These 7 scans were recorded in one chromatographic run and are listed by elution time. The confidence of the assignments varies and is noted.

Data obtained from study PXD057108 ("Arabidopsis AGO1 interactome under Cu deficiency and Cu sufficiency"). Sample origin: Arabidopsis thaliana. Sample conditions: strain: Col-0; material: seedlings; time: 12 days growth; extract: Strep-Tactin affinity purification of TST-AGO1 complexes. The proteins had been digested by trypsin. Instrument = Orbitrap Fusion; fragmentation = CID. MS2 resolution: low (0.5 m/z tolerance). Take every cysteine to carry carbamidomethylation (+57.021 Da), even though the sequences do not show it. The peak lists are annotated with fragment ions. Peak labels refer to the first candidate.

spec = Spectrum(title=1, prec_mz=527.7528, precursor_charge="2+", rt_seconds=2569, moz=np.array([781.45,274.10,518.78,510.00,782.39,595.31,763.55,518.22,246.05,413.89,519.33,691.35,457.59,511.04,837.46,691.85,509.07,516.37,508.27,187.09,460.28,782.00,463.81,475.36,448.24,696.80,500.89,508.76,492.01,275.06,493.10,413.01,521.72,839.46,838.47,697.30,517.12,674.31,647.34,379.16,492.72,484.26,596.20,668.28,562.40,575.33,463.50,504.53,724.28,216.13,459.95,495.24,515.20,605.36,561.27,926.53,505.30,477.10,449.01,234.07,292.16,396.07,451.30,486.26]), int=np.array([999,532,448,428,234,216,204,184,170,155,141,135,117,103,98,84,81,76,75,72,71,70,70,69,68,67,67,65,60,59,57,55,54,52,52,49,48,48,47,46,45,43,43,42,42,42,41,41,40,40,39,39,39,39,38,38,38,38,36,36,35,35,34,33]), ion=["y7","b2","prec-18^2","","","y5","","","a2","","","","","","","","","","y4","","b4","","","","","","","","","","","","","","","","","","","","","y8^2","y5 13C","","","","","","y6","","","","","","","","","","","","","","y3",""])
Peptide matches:
  SWGESGYLR (prob. 85%)
Calculated mass: 1053.4880 Da

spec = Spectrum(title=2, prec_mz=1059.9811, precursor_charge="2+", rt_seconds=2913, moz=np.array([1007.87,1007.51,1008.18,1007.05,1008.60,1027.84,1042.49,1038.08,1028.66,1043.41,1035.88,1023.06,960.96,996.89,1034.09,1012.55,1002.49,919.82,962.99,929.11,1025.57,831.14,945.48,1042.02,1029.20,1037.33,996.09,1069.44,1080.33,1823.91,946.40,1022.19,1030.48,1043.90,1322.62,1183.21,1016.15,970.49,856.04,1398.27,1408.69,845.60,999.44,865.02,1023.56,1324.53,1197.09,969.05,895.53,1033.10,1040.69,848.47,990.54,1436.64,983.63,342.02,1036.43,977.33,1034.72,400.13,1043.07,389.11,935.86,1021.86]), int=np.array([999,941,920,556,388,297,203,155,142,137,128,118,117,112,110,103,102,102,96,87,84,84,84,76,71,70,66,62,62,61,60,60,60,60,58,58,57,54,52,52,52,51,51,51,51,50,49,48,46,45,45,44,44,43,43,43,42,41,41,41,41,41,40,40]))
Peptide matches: no peptide assigned

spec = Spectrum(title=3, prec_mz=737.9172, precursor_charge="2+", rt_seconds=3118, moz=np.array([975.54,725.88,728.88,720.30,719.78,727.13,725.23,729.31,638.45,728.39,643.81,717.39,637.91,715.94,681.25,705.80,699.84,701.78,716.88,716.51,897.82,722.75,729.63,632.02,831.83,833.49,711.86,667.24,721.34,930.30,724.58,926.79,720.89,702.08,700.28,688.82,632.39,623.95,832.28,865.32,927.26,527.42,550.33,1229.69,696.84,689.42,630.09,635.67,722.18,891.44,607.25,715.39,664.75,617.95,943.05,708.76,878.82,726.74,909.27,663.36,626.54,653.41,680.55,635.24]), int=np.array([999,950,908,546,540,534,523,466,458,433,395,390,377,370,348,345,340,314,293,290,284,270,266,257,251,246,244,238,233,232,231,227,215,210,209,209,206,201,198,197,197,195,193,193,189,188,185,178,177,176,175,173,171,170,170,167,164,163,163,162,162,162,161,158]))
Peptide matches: not identified

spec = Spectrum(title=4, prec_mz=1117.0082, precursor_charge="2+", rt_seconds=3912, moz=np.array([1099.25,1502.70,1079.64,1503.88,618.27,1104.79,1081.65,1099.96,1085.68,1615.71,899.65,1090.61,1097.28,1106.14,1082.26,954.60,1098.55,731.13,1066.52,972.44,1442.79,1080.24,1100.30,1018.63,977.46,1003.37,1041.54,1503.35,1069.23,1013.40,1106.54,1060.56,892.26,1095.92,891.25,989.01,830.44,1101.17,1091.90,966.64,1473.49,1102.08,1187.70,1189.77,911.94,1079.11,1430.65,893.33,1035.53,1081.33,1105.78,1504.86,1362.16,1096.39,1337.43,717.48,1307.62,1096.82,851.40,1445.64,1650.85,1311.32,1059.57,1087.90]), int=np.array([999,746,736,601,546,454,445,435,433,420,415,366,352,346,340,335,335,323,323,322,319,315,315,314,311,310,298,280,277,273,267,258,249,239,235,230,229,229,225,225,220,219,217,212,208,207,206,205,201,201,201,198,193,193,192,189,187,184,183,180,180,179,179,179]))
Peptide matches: unassigned

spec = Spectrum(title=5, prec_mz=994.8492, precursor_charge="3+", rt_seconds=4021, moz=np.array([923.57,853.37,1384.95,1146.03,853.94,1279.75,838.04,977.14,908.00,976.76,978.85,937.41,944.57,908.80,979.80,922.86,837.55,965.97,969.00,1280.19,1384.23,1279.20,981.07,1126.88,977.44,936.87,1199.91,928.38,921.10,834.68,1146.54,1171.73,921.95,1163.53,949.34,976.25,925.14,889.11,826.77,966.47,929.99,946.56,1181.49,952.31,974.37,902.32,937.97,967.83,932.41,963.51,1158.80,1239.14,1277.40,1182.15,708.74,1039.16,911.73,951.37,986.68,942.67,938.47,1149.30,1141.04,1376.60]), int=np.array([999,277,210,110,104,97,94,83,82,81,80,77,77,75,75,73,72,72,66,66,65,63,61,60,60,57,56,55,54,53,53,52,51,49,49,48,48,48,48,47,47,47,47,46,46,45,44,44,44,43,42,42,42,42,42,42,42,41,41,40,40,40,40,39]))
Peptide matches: unknown

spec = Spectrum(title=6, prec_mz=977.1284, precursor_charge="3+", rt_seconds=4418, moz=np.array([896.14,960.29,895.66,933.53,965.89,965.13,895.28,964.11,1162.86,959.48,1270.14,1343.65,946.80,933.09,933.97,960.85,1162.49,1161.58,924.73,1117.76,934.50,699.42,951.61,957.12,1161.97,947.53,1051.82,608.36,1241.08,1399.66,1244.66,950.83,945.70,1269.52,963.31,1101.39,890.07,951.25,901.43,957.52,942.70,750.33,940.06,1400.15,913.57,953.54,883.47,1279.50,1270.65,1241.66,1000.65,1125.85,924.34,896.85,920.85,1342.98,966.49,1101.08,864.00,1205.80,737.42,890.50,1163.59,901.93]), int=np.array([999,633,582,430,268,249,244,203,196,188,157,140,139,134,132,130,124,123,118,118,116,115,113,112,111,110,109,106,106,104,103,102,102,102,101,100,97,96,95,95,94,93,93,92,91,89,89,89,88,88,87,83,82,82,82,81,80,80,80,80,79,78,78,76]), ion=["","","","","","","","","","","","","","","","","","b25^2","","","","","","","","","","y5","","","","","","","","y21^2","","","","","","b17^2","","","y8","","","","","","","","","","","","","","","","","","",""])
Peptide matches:
  GGLASGQGTDASQVQAALDMASSFASM(+15.99)KLN (prob. 45%)

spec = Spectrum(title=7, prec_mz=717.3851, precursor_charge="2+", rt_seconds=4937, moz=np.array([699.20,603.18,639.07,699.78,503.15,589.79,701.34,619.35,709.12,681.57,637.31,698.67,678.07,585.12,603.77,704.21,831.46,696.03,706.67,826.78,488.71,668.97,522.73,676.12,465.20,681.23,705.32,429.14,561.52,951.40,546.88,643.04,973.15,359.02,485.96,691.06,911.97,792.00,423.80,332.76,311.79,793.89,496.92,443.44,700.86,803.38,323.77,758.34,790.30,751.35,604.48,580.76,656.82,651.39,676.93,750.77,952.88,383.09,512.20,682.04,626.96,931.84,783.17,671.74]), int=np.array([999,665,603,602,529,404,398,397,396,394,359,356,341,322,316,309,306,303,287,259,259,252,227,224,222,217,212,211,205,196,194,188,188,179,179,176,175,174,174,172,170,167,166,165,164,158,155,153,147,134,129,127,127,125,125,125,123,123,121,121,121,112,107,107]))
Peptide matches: no reliable match